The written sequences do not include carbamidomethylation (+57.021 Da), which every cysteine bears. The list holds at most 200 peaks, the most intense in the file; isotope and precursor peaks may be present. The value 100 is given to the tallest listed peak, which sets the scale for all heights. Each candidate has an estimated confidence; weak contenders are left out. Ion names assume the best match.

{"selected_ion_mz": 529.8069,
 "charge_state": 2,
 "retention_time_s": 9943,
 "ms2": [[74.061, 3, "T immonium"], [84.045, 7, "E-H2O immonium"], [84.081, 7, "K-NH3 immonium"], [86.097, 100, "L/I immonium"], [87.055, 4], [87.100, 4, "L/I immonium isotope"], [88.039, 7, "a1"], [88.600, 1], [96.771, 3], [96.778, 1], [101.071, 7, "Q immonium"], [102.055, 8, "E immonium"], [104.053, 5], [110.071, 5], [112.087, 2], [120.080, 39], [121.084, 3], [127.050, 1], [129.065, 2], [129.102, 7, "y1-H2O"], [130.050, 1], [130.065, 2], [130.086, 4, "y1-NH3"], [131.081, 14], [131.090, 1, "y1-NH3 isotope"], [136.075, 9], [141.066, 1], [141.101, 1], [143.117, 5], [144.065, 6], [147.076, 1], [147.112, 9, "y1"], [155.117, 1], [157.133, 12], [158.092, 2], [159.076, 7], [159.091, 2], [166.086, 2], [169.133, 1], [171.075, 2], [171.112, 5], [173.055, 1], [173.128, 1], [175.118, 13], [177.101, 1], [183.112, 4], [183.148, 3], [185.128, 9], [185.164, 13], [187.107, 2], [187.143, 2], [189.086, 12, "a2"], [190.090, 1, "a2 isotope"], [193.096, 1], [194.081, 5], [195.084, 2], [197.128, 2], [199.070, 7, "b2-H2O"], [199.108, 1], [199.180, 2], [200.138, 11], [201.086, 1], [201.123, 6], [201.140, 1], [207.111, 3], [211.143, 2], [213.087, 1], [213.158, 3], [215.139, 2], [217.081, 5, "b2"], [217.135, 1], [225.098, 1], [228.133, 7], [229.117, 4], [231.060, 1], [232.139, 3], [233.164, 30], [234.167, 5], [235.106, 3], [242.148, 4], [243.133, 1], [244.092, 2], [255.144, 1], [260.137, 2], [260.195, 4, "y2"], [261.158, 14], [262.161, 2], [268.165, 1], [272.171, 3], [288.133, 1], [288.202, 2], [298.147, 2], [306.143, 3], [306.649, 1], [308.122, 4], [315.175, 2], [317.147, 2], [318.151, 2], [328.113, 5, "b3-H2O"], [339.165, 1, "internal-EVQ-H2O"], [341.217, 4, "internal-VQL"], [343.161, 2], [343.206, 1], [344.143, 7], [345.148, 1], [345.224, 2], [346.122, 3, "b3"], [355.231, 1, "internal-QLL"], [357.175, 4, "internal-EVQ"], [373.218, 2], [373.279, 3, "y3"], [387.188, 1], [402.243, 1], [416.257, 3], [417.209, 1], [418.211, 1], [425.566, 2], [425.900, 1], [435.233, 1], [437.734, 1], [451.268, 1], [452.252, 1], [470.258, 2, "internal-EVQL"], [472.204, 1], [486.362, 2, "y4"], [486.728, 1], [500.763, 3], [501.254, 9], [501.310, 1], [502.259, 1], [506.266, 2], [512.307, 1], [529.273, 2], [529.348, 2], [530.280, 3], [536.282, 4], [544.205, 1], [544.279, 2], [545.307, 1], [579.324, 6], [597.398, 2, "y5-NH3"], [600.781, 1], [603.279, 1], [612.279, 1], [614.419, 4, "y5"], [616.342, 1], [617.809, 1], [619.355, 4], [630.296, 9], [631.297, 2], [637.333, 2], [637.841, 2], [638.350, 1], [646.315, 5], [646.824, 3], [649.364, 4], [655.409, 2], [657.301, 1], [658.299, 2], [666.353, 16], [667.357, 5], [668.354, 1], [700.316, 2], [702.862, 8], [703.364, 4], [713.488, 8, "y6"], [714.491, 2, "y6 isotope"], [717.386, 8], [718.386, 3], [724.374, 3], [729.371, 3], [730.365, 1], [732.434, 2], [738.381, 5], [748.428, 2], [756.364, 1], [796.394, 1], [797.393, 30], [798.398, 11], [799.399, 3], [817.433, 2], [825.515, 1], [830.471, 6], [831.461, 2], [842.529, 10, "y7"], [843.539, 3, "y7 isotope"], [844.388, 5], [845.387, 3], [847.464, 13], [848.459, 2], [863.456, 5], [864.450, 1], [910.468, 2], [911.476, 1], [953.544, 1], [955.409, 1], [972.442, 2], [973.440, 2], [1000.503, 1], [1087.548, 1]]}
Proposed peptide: DTEVQLLLK
How sure: 99%
Formula: C47H83N11O16 | Precursor mass error: -2.5 ppm | Explained intensity: 29% | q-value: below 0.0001
Likely co-fragmented peptide: FLMSYAGLR/2 at m/z 529.28, with 175.118 = y1 | 261.158 = b2 | 288.202 = y2 | 345.224 = y3 | 416.257 = y4 | 579.324 = y5 | 666.353 = y6 | 797.393 = y7

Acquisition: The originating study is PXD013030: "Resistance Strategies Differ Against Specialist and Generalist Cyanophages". Digestion was done with trypsin. Mass spectrometer Q Exactive, fragmentation HCD.